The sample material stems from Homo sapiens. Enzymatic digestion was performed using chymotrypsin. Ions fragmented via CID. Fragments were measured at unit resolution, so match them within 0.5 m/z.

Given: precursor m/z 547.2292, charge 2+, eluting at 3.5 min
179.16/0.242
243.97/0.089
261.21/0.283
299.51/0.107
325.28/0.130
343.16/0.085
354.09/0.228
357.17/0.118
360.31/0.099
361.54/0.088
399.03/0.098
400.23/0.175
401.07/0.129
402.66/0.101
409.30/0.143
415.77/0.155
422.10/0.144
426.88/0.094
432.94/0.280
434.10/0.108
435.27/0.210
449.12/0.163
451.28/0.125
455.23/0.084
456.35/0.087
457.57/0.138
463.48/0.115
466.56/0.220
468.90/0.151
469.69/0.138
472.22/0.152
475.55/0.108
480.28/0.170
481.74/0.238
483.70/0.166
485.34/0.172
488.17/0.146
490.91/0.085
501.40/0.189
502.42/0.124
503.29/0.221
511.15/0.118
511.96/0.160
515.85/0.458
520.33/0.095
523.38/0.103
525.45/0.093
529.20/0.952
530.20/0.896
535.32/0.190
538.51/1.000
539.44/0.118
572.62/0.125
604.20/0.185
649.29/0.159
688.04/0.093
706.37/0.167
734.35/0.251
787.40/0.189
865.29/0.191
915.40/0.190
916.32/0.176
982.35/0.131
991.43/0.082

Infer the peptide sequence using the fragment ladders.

Given a precursor m/z of 547.2292 and a charge of 2+, the neutral mass equals 1092.444 Da.

y-ion ladder, read starting at the C-terminus, from H2O plus a proton (19.018):
y1 179.16: +160.14 = C(+57.02)
y3 435.27: +256.11 = possibly K/Q + K/Q
y? 865.29: +430.02 = unidentified residues
Delta mass, final y ion to intact peptide (MH+): 228.16 = a gap that could be D + L/I, or E + V, or M + P, or N + N

b series from the N-terminal end, starting value H+ (1.007):
b? 343.16: +342.15 = a gap that could be R + W
b? 503.29: +160.13 = C(+57.02)
b? 787.40: +284.11 = a gap that could be F + H, or H + M(+15.99), or K/Q + R
b? 915.40: +128.00 = K/Q
Beyond the last b ion, up to the whole peptide (MH+, less water): 160.04 = C(+57.02)

Joining the ladders at b 343.16 and y 865.29: 113.99 = N
Joining the ladders at b 503.29 and y 435.27: 155.90 = R
Joining the ladders at b 787.40 and y 435.27: 128.21 = K/Q

That gives {228.16}NC[Carbamidomethyl]R(K/Q)(K/Q)C[Carbamidomethyl]; these steps do not settle the rest.

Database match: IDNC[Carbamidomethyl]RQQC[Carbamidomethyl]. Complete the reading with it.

228.16: ID, 228.111 by calculation
Peptide mass: 1092.444 Da (calculated).

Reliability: 0.99
Annotated peaks: 179.16 (y1 +C[Carbamidomethyl]); 435.27 (y3 +QQ); 865.29 (y6 +NC[Carbamidomethyl]R); 490.91 (y7++ +D); 343.16 (b3 +IDN); 503.29 (b4 +C[Carbamidomethyl]); 787.40 (b6 +RQ); 915.40 (b7 +Q); 734.35 (y5-NH3); 325.28 (b3-H2O); 485.34 (b4-H2O); 538.51 (parent-H2O++)